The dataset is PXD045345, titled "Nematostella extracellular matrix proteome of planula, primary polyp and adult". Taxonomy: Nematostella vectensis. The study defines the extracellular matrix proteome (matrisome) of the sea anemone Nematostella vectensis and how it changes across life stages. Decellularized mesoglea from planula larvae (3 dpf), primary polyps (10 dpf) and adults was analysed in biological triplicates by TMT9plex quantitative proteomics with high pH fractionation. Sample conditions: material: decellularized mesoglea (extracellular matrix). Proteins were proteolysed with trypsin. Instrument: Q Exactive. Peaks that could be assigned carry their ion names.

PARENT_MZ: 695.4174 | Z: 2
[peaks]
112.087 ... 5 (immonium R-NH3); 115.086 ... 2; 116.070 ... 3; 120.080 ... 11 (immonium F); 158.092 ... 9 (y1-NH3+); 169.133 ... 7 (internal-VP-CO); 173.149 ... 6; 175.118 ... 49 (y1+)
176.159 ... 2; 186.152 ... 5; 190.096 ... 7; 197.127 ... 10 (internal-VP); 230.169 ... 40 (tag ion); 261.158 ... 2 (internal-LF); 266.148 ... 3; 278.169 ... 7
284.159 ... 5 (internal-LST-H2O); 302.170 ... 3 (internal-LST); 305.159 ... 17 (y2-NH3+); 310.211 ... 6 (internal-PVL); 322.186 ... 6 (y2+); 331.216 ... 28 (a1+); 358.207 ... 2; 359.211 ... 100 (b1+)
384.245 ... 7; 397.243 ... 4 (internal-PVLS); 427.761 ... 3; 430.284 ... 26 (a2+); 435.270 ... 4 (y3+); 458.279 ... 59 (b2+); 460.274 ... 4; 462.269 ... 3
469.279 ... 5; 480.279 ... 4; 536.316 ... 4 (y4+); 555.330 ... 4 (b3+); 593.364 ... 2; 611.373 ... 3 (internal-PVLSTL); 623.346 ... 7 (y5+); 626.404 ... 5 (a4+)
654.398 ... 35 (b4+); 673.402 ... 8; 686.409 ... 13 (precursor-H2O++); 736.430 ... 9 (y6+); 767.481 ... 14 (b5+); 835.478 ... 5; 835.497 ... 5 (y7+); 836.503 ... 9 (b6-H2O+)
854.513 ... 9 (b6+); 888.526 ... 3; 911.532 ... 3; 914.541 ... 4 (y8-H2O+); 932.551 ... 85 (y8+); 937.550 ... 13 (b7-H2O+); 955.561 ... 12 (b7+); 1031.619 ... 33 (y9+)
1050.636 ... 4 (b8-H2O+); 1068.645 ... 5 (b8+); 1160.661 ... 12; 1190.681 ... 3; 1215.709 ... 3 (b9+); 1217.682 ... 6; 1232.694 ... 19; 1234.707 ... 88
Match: (tmt)-EVPVLSTLFR
Probability correct: 99%
Modified residues: a TMT 6/10/11-plex tag on the N-terminus
Mass error: -2.0 ppm
Matched intensity: 76%
From protein: Vitellogenin (NEMVEDRAFT_v1g205229, A7S177)
Position in protein: 1094-1103
Species: Nematostella vectensis
Observed mass: 1388.820 Da
Residues the ladder does not order: none